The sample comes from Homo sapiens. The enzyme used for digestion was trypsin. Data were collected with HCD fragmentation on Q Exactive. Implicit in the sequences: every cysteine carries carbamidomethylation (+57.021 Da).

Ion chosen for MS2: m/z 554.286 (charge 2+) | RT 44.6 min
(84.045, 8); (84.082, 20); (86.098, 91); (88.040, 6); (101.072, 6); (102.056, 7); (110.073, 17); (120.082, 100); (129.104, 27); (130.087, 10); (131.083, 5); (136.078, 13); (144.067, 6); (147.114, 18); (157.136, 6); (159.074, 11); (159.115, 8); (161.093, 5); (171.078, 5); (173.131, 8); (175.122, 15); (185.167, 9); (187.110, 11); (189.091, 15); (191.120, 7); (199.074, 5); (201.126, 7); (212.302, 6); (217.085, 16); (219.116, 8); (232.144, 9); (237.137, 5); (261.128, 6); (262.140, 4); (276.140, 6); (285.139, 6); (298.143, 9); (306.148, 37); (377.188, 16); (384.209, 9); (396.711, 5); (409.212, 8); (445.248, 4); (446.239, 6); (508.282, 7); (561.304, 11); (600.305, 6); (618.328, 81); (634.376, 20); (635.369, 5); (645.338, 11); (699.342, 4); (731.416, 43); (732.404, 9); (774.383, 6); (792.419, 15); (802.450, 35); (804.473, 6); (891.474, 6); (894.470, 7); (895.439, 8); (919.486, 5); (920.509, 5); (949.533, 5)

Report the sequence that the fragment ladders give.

The precursor's neutral mass is 1106.557 Da, given m/z 554.286 and charge 2+.

The y series is read from the C-terminus and starts from water plus a proton (19.018):
y1 147.114: +128.096 = K
y2 262.140: +115.026 = D
y3 409.212: +147.072 = F
y4 508.282: +99.070 = V
y5 645.338: +137.056 = H
y6 792.419: +147.081 = F
y7 891.474: +99.055 = V
Spacing between the final y ion and MH+: 216.09 = tentatively D + T, or E + S, order unknown

The b series goes from the N-terminus, and its starting value is a proton (1.007):
b2 217.085: +216.078 = tentatively D + T, or E + S, order unknown
b 699.342: +482.257 = a stretch that the mass alone does not identify
The last b ion falls 390.21 short of MH+ minus water, which corresponds to a stretch that the mass alone does not identify

Together the steps give [216.078]VFHVFDK, with each open stretch written as its mass.

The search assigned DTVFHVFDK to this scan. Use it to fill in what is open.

DT weighs 216.075, for the gap of 216.078.
Total: 1106.540 Da calculated, 1106.557 Da from the precursor.

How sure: 99%
Matched peaks:
m/z 147.114: y1
m/z 262.140: y2
m/z 409.212: y3
m/z 508.282: y4
m/z 645.338: y5
m/z 792.419: y6
m/z 396.711: y6++
m/z 891.474: y7
m/z 446.239: y7++
m/z 217.085: b2
m/z 699.342: b6
m/z 129.104: y1-H2O
m/z 130.087: y1-NH3
m/z 774.383: y6-H2O
m/z 199.074: b2-H2O
m/z 298.143: b3-H2O
m/z 88.040: a1
m/z 189.091: a2
m/z 384.209: internal VFH
m/z 84.082: immonium K-NH3
m/z 110.073: immonium H
m/z 120.082: immonium F